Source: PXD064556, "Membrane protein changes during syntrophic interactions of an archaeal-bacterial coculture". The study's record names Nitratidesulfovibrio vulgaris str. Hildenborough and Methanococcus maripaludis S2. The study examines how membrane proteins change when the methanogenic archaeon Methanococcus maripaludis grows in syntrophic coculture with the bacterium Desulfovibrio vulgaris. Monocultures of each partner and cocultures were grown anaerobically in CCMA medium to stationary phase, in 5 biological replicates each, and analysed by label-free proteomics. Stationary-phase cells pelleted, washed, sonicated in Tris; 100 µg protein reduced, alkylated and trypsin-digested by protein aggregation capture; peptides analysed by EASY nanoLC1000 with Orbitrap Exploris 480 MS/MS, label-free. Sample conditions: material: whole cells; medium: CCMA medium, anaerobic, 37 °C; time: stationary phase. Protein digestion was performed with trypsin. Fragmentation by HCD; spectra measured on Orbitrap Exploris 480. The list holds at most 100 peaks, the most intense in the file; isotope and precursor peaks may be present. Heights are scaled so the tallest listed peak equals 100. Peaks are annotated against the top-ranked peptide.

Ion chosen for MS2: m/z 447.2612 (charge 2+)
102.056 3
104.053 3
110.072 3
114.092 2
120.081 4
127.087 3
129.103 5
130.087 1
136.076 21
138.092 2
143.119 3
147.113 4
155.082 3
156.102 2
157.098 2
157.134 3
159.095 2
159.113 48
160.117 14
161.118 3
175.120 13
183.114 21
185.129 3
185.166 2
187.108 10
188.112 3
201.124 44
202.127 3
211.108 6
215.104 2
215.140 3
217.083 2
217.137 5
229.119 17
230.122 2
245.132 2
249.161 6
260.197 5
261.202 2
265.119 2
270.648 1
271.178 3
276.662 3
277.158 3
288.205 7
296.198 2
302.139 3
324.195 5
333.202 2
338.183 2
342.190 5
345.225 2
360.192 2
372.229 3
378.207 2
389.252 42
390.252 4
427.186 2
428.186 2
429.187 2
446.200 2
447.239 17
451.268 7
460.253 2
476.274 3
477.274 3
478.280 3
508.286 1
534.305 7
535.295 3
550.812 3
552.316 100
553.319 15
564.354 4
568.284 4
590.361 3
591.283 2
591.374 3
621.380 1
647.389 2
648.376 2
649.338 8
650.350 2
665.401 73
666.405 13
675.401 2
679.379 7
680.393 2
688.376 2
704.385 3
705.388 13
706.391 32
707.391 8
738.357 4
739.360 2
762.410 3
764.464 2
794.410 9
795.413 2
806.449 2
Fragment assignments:
102.056	a1+
136.076	imm(Y)
175.120	y1+
201.124	a2+
202.127	a2+ iso1
211.108	b2-H2O+
215.140	int TL
229.119	b2+
230.122	b2+ iso1
249.161	int IY-CO
265.119	int YT
271.178	y2-NH3+
276.662	y4++
277.158	int IY
288.205	y2+
324.195	b3-H2O+
333.202	y5++
360.192	int IYT-H2O
372.229	y3-NH3+
378.207	int IYT
389.252	y3+
390.252	y3+ iso1
477.274	int VIYT
534.305	y4-H2O+
535.295	y4-NH3+
552.316	y4+
553.319	y4+ iso1
647.389	y5-H2O+
648.376	y5-NH3+
665.401	y5+
666.405	y5+ iso1
764.464	y6+
ID: EVIYTLR
Confidence: 99%
Mods: none
Formula: C41H68N10O12
Theoretical neutral mass: 892.5018 Da
Precursor error: +6.7 ppm
Cleavages seen: 6 of 6
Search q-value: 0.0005
From protein: Protein translocase subunit SecA (secA, Q72DV4)
Taxon: Nitratidesulfovibrio vulgaris
Precursor neutral mass: 892.508 Da
Likely co-fragmented peptide: ARNPEVALEMAETKVK (4+, m/z 447.25): y1+ 147.113, b3+ 342.190, b5+ 568.284, y6+ 675.401, y7+ 806.449